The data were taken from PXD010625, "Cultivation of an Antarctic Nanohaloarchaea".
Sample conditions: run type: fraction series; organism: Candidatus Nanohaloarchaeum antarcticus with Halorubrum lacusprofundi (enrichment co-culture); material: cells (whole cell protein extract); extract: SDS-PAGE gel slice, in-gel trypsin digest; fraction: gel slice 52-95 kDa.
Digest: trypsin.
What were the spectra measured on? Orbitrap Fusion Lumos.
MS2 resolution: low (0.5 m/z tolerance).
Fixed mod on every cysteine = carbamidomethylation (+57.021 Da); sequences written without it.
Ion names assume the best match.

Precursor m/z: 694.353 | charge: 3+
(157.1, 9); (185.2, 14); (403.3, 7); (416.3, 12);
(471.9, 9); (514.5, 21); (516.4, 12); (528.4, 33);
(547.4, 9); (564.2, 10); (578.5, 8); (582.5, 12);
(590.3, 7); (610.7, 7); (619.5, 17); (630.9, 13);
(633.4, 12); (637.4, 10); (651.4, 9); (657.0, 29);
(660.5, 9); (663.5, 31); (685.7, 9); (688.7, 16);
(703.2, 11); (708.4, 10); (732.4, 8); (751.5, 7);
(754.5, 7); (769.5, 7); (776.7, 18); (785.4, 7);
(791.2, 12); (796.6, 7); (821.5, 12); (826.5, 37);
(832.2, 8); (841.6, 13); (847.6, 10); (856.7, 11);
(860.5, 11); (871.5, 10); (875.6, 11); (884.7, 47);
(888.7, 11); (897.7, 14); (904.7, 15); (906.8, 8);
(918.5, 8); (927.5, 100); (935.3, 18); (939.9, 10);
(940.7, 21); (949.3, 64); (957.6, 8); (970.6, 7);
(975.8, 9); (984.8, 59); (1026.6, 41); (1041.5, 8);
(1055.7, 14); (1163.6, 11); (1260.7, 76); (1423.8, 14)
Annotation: 927.5 -> y8, 1260.7 -> y11, 949.3 -> y16^2, 984.8 -> y17^2, 884.7 -> y15^2, 1026.6 -> y9, 826.5 -> y7, 528.4 -> b9^2, 663.5 -> y6, 657.0 -> y17^3, 776.7 -> y13^2, 619.5 -> b11-H2O^2, 688.7 -> p-H2O^3, 185.2 -> b2, 1423.8 -> y12, 1055.7 -> b9, 630.9 -> y11^2, 633.4 -> y16^3, 821.5 -> b7, 582.5 -> y10^2, 516.4 -> y5, 1163.6 -> y10, 875.6 -> y15-H2O^2, 157.1 -> a2 or y1-H2O, 918.5 -> b8, 832.2 -> y14-H2O^2, 590.3 -> y15^3, 403.3 -> y4
Sequences that fit:
- IAESEKYPHVTYFLNGGR (99%)
Chemical formula: C95H141N25O28; Calculated mass: 2080.0378 Da; Explained intensity: 66%; Bonds covered: 13 of 17; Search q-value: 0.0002; Order not fixed by the main ion series: S4-E5, N15-R18